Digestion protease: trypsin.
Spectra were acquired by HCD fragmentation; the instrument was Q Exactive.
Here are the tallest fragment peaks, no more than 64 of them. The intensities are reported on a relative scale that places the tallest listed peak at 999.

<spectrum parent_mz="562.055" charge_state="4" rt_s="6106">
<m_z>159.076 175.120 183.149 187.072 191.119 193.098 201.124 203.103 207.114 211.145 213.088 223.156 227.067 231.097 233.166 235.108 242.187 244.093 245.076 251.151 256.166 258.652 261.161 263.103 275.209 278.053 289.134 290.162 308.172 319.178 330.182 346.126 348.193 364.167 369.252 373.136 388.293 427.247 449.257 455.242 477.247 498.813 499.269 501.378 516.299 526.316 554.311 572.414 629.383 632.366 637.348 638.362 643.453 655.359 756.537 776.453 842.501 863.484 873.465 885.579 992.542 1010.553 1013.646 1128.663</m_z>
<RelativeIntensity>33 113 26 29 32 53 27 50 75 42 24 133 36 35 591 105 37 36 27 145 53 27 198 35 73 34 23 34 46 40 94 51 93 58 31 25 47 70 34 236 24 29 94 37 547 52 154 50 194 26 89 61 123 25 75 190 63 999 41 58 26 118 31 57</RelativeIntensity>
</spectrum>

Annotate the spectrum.
455.242 (b4) | 554.311 (b5) | 251.151 (b2) | 223.156 (a2) | 643.453 (y6) | 637.348 (b6-H2O) | 756.537 (y7) | 275.209 (y2) | 427.247 (a4) | 885.579 (y8) | 1128.663 (y10) | 256.166 (internal-IAA) | 526.316 (a5) | 346.126 (internal-TED) | 572.414 (y5) | 388.293 (y3) | 308.172 (b3) | 319.178 (b6-H2O++) | 501.378 (y4) | 290.162 (b3-H2O) | 369.252 (internal-IAAL) | 1013.646 (y9) | 498.813 (y9-NH3++) | 373.136 (internal-DQE) | 655.359 (b6)

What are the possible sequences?
HIGFVTEDAFDQEIAALLKK, probability 99%
Another precursor seems to contribute: LFSFLPLMR (2+, m/z 562.32): 175.120 (y1) | 261.161 (b2) | 348.193 (b3) | 516.299 (y4) | 629.383 (y5) | 776.453 (y6) | 863.484 (y7) | 1010.553 (y8)